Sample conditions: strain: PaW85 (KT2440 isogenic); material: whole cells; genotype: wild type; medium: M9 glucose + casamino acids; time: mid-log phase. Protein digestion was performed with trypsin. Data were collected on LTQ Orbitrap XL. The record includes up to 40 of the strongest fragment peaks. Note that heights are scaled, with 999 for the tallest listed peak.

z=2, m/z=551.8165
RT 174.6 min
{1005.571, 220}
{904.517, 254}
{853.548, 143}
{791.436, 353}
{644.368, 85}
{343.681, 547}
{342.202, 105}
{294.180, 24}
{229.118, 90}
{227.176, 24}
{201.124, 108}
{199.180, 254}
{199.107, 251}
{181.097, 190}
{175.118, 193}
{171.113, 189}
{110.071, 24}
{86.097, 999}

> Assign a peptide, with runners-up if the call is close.
PTIFNEIIR (confidence 0.99)

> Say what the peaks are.
86.097 = immonium L/I, 171.113 = a(2), 175.118 = y(1), 181.097 = b(2)-H2O, 199.107 = b(2), 199.180 = internal-II-CO, 227.176 = internal-II, 294.180 = b(3)-H2O, 644.368 = y(5), 791.436 = y(6), 904.517 = y(7), 1005.571 = y(8)

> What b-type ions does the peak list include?
b2.

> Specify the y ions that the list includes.
y1, y5, y6, y7 and y8.

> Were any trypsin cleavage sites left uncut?
There are none.